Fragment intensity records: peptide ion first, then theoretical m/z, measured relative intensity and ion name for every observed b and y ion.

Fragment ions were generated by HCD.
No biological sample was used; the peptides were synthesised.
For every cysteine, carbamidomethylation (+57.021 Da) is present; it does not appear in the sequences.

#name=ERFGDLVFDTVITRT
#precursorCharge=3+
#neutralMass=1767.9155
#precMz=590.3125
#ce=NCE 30
# m/e	Int.	assignment
120.066	27	y1
245.653	12	y4 2+
276.167	73	y2
286.151	19	b2
295.187	18	y5 2+
303.138	8	b5 2+
359.680	51	b6 2+
377.214	274	y3
409.214	56	b7 2+
433.219	17	b3
476.759	6	y8 2+
482.748	20	b8 2+
490.298	1000	y4
540.261	16	b9 2+
589.367	339	y5
590.785	92	b10 2+
605.268	289	b5
690.414	320	y6
718.352	688	b6
805.441	345	y7
817.420	788	b7
825.436	33	b14 2+
952.510	268	y8
964.489	86	b8
1079.516	100	b9
1180.563	60	b10
1279.632	20	b11
//

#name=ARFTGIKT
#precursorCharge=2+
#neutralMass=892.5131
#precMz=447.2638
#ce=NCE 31
# m/e	Int.	assignment
120.066	78	y1
228.146	39	b2
248.160	184	y2
387.735	23	b7 2+
418.266	9	y4
476.262	26	b4
533.283	630	b5
646.367	1000	b6
666.382	11	y6
774.462	86	b7
//

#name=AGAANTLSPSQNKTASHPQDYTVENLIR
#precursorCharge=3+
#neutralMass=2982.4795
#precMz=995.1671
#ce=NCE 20
# m/e	Int.	assignment
175.119	63	y1
200.103	27	b3
271.140	57	b4
385.183	48	b5
486.231	87	b6
515.330	67	y4
599.315	129	b7
674.349	310	y11 2+
686.347	165	b8
742.878	50	y12 2+
786.394	33	y13 2+
818.906	319	b17 2+
821.913	32	y14 2+
867.432	93	b18 2+
872.437	36	y15 2+
931.461	45	b19 2+
988.975	147	b20 2+
1007.552	123	y8
1101.051	42	y19 2+
1122.579	38	y9
1149.577	1000	y20 2+
1193.093	780	y21 2+
1235.086	59	b24 2+
1249.635	235	y22 2+
1250.638	227	y10
1300.159	163	y23 2+
1347.690	213	y11
1357.181	91	y24 2+
1405.191	40	b27 2+
1636.804	69	b17
//

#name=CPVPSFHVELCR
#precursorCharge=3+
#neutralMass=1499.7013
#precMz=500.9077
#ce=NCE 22
# m/e	Int.	assignment
175.119	4	y1
258.091	29	b2
335.150	7	y2
338.676	7	y5 2+
357.159	208	b3
407.205	51	y6 2+
413.189	123	b7 2+
448.234	38	y3
454.212	3	b4
462.723	55	b8 2+
480.740	23	y7 2+
524.256	48	y8 2+
527.245	16	b9 2+
541.244	5	b5
572.782	1000	y9 2+
577.276	108	y4
622.316	253	y10 2+
670.843	118	y11 2+
676.345	116	y5
688.312	34	b6
813.404	16	y6
825.371	11	b7
960.472	4	y7
1144.557	15	y9
//

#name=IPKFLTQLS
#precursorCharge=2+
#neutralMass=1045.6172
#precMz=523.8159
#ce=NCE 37
# m/e	Int.	assignment
106.050	389	y1
211.144	170	b2
219.134	683	y2
339.239	197	b3
347.193	40	y3
350.723	56	b6 2+
414.753	96	b7 2+
418.747	10	y7 2+
448.240	31	y4
467.274	58	y8 2+
486.307	611	b4
561.324	15	y5
599.392	311	b5
700.439	263	b6
708.393	23	y6
828.498	1000	b7
836.488	123	y7
933.540	278	y8
941.582	25	b8
//